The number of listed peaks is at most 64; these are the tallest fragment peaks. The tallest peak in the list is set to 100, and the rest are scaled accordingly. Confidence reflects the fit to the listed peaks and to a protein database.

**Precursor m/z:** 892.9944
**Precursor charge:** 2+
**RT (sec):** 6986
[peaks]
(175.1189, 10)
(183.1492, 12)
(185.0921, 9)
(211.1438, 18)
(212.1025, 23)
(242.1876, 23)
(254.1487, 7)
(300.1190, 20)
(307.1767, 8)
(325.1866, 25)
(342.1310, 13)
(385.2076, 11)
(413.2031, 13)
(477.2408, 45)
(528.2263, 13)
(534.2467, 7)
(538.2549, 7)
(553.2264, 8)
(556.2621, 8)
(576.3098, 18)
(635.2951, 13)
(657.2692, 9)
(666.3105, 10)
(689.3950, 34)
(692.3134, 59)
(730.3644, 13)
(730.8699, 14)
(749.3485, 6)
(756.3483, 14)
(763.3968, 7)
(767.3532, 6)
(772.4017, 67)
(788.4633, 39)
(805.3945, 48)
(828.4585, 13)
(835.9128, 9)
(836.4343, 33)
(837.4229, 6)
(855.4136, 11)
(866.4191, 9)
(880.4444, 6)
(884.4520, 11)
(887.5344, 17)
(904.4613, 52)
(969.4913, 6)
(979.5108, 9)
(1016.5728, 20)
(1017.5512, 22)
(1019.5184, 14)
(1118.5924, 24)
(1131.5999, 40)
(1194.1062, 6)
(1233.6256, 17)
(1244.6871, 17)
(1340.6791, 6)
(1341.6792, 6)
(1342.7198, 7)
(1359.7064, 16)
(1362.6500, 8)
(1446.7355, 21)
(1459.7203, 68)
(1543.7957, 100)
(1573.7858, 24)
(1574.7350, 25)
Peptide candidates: {"LKPSDIDEVVLVGGSTR": "99%"}
PTMs: none | Calculated mass: 1783.9680 Da | Matched intensity: 44% | From protein: Chaperone protein DnaK (dnaK, O67118) | Protein positions: 330-346 | Stretches of unproven order: L1-K2, G13-T16
Assigned peaks:
| m/z | ion |
|---|---|
| 1543.80 | y15 |
| 772.40 | y15²⁺ |
| 477.24 | y5 |
| 1131.60 | y11 |
| 788.46 | y8 |
| 689.40 | y7 |
| 242.19 | b2 |
| 1446.74 | y14 |
| 1016.57 | y10 |
| 300.12 | PSD internal |
| 576.31 | y6 |
| 887.53 | y9 |
| 1244.69 | y12 |
| 1359.71 | y13 |
| 528.23 | PSDID internal |
| 413.20 | PSDI internal |
| 175.12 | y1 |
| 979.51 | b9-H2O |
| 657.27 | PSDIDE internal |
| 185.09 | PS internal |
| 763.40 | y15-H2O²⁺ |
| 880.44 | b8-H2O |

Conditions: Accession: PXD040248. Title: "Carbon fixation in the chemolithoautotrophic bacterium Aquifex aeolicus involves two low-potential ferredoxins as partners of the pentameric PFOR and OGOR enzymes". Species of origin: Aquifex aeolicus. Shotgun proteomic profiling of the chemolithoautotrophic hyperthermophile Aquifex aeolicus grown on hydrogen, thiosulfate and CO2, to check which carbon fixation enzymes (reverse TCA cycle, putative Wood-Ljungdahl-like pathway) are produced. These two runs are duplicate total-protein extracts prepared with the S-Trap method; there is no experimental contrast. Sample details: strain: VF5; material: cells; medium: SME mineral medium with thiosulfate under H2/CO2; time: late exponential phase; extract: total protein extract (5% SDS), S-Trap digestion. Digestion: trypsin. Note that the data were acquired on Q Exactive with HCD fragmentation.